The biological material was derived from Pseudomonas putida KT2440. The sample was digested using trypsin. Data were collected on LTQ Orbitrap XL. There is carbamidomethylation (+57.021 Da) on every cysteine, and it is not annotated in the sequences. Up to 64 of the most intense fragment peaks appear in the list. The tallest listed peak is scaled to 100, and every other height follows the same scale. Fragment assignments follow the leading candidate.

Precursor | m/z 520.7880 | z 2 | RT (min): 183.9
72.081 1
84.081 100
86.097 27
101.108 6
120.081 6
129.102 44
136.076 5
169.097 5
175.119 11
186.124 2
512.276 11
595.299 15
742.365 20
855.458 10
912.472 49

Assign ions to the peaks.
84.081	imm K-NH3
912.472	y7
86.097	imm L/I
742.365	y5
595.299	y4
175.119	y1
512.276	p-NH3++
855.458	y6
101.108	a1
120.081	imm F
169.097	b2-NH3
186.124	b2

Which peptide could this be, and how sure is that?
KGLFSWFR, probability 99%

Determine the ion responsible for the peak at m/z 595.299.
The peak at m/z 595.299 is y4: the last 4 residues (SWFR), charge 1+.